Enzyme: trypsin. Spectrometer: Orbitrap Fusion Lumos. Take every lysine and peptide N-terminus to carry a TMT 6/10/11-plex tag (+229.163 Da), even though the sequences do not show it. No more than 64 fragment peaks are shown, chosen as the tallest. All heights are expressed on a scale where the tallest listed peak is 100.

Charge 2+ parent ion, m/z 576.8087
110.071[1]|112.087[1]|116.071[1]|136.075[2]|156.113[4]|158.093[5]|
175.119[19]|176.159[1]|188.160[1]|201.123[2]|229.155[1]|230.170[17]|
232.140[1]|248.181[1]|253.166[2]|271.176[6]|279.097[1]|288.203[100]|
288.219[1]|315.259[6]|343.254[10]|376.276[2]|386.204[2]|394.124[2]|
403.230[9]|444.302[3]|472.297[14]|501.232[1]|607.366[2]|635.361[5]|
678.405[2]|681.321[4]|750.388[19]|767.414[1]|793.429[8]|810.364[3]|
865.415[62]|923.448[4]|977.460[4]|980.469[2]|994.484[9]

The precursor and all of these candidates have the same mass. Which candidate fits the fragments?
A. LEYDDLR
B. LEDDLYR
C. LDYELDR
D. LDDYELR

Answer: A

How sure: firm, 99%
What each peak is:
ion	m/z
y1+	175.119
y2+	288.203
y3+	403.230
y5+	681.321
y6+	810.364
b1+	343.254
b2+	472.297
b3+	635.361
b4+	750.388
b5+	865.415
y1-NH3+	158.093
y2-NH3+	271.176
y3-NH3+	386.204
y4-NH3+	501.232
a1+	315.259
a2+	444.302
a3+	607.366
internal YD	279.097
internal YDD	394.124
immonium R-NH3	112.087
immonium Y	136.075
intact tag	230.170